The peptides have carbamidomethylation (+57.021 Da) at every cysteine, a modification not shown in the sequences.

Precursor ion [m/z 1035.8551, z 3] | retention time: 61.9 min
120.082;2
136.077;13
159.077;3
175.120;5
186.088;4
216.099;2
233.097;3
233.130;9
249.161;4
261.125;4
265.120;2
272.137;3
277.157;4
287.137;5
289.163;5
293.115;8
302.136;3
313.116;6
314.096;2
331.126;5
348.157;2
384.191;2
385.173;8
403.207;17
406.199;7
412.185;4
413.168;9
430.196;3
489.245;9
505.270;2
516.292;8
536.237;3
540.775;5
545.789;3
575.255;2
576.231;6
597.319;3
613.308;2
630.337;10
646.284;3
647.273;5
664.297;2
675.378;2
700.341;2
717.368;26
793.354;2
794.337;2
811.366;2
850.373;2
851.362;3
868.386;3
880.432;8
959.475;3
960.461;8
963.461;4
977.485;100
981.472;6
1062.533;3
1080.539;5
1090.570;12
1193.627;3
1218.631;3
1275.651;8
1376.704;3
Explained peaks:
ion	m/z
y1	175.12
y2	289.16
y3	403.21
y4	516.29
y5	630.34
y6	717.37
y7	880.43
y8	977.49
y8^2	489.25
y9	1090.57
y9^2	545.79
y10	1218.63
y11	1275.65
y12	1376.70
b2	216.10
b3	331.13
b4	430.20
b6	664.30
b7	811.37
b8	868.39
b9	981.47
b10	1080.54
b11	1193.63
y2-17	272.14
y5-17	613.31
y6-17	700.34
y8-18	959.48
y8-17	960.46
b3-18	313.12
b3-17	314.10
b4-18	412.19
b4-17	413.17
b5-18	575.26
b5-17	576.23
b6-18	646.28
b6-17	647.27
b7-18	793.35
b7-17	794.34
b8-18	850.37
b8-17	851.36
b9-18	963.46
b10-18	1062.53
TG internal	159.08
GQ internal	186.09
MT internal	233.10
PY-28 internal	233.13
LY-28 internal	249.16
PY internal	261.13
YE-28 internal	265.12
LY internal	277.16
TGQ internal	287.14
YE internal	293.12
SDV internal	302.14
PYS internal	348.16
LYE internal	406.20
VLYE internal	505.27
immonium F	120.08
immonium Y	136.08
Likeliest peptide: QSDVYAFGIVLYELMTGQLPYSNINNR [99%]
Elemental formula: C140H213N35O43S | Theoretical neutral mass: 3104.5277 Da | Error: +5.1 ppm | Share of listed intensity explained: 94% | Cleavages seen: 21 of 26 | From protein: Serine/threonine-protein kinase B-raf (BRAF, P15056) | Residues: 636-662 | Neutral mass: 3104.543 Da | Stretches of unproven order: Q1-S2, Y5-A6, Y12-M15

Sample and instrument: Sampled organism(s): Homo sapiens. Dissociation method: HCD.